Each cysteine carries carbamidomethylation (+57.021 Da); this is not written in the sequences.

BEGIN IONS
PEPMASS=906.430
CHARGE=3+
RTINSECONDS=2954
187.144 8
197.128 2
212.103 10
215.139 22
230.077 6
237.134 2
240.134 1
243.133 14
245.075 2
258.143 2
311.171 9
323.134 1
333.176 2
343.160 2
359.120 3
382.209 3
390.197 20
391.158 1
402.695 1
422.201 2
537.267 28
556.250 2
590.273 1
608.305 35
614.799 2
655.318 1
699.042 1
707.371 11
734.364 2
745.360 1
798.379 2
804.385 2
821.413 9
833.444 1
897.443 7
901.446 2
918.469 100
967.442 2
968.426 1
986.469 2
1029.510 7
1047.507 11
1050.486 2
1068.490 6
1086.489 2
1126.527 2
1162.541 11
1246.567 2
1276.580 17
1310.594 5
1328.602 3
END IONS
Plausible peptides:
  IETGM(+15.99)IHVNDTTINDEPNVAFGGEK - 99%
Bonds covered: 15 of 24
Annotated peaks: 918.469 (y9), 608.305 (y6), 537.267 (y5), 215.139 (a2), 390.197 (y4), 1276.580 (y12), 243.133 (b2), 1162.541 (y11), 707.371 (y7), 1047.507 (y10), 212.103 (PN internal), 311.171 (PNV internal), 821.413 (y8), 897.443 (b8), 230.077 (ND internal), 1310.594 (b12-H2O), 1328.602 (b12), 382.209 (PNVA internal), 359.120 (NDE internal), 343.160 (IND internal), 1126.527 (b10), 237.134 (HV internal), 333.176 (y3), 798.379 (b7), 258.143 (y2-H2O), 804.385 (y8-NH3), 245.075 (DE internal), 901.446 (y9-NH3), 391.158 (FGGE internal), 402.695 (y8-NH3++)

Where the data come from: Proteomics-type runs of Bacillus samples. Recorded for this sample: organism: Bacillus sp. Proteolysis: trypsin.